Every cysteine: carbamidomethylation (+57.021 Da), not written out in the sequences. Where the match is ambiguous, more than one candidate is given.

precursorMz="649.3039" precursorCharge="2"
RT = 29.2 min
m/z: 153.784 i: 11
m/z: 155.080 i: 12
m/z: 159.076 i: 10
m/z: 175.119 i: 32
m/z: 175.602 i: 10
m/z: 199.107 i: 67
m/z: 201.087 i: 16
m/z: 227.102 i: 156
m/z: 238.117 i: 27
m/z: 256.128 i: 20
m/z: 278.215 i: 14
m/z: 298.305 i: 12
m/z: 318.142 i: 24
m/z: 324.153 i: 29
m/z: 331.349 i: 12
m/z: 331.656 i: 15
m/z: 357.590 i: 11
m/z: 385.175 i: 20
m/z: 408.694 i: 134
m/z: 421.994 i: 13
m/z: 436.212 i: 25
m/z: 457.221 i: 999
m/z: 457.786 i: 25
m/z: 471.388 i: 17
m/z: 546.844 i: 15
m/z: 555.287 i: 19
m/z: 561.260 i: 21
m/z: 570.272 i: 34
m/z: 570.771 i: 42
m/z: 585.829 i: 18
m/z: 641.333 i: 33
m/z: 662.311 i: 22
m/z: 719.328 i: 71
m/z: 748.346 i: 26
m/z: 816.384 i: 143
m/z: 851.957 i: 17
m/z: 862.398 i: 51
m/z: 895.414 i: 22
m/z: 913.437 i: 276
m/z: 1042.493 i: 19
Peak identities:
mz,ion
155.080,int. PG
159.076,b2
175.119,y1
199.107,int. PE-CO
227.102,int. PE
238.117,b3-H2O
256.128,b3
324.153,int. PEP
331.656,y6^2
385.175,b4
408.694,y8^2
436.212,y4
457.221,y9^2
561.260,b6-H2O
570.272,y11^2
570.771,y11^2 M+1
662.311,y6
719.328,y7
816.384,y8
862.398,b9
895.414,y9-H2O
913.437,y9
1042.493,y10
Suggested sequence: ASPEPPGPESSSR
Reliability: very high, 99%
Chemical formula: C53H84N16O22; Share of listed intensity explained: 89%; Bonds covered: 8 of 12; From protein: 182 kDa tankyrase-1-binding protein (TNKS1BP1, Q9C0C2); Protein positions: 671-683; Taxon: Homo sapiens; Neutral mass: 1296.593 Da; Residues whose order the peaks leave open: A1-S2, P8-E9

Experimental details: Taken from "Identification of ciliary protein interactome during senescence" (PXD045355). The sample was taken from Homo sapiens. Experimental condition: strain: RPTEC/TERT1; material: renal proximal tubular epithelial cells; genotype: APEX2 only; extract: streptavidin enrichment of biotinylated proteins. Enzyme used for proteolysis: trypsin. What were the spectra measured on? Q Exactive.